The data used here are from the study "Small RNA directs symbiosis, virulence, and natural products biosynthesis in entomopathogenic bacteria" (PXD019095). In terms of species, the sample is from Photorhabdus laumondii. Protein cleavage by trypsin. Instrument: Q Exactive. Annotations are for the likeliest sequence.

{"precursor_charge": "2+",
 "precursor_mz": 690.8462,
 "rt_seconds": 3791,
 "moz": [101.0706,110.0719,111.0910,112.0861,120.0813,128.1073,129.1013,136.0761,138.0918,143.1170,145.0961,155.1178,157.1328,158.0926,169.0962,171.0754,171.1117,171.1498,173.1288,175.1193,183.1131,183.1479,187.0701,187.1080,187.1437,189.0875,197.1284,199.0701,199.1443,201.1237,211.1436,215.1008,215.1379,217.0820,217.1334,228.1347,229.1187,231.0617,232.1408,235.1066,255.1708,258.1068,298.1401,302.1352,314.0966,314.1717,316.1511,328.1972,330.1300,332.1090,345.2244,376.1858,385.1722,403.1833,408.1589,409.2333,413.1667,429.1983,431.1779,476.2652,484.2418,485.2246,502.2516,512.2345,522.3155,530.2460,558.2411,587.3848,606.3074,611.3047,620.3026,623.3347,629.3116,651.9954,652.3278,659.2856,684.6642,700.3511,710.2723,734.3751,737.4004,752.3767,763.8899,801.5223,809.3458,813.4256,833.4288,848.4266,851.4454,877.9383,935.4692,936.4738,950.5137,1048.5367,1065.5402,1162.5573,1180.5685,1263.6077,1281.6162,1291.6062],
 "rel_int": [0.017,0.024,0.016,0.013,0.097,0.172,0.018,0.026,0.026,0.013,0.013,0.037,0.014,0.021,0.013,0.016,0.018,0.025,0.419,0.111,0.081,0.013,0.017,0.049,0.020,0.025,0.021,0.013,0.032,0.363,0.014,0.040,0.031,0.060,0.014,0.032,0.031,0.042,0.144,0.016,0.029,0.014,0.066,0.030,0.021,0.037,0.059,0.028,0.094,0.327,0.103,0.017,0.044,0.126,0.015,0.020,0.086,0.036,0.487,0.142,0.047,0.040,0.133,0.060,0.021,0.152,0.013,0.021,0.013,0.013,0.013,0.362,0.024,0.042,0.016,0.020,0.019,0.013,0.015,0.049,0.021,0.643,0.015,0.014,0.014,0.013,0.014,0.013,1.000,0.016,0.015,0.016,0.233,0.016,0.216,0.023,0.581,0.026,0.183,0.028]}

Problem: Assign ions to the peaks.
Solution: y(1) (175.1193), y(2) (232.1408), y(3) (345.2244), y(4) (476.2652), y(5) (623.3347), y(6) (752.3767), y(7) (851.4454), y(8) (950.5137), y(9) (1065.5402), y(10) (1180.5685), y(11) (1281.6162), b(2) (201.1237), b(3) (316.1511), b(4) (431.1779), b(5) (530.2460), b(6) (629.3116), y(1)-NH3 (158.0926), y(3)-NH3 (328.1972), y(5)-NH3 (606.3074), y(7)-H2O (833.4288), y(10)-H2O (1162.5573), y(11)-H2O (1263.6077), b(2)-H2O (183.1131), b(3)-H2O (298.1401), b(4)-H2O (413.1667), b(5)-H2O (512.2345), b(6)-H2O (611.3047), a(2) (173.1288), a(4) (403.1833), a(5) (502.2516), internal LG-CO (143.1170), internal LG (171.1117), internal VV-CO (171.1498), internal DV-CO (187.1080), internal TD-CO (189.0875), internal TD-H2O (199.0701), internal VV (199.1443), internal DV (215.1008), internal TD (217.0820), internal VE (229.1187), internal DD (231.0617), internal TDD-H2O (314.0966), internal DVV (314.1717), internal DDV (330.1300), internal TDD (332.1090), internal VEF (376.1858), internal EFM (408.1589), internal DDVV (429.1983), Imm-R-NH3 (112.0861), Imm-F (120.0813)

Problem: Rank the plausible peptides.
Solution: VTDDVVEFMLGR (0.99)

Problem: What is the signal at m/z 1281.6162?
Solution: For m/z 1281.6162, the assignment is y(11): the last 11 residues (TDDVVEFMLGR), charge 1+.

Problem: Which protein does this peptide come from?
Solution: Glycine--tRNA ligase beta subunit (glyS, Q7MB99), residues 520 to 531.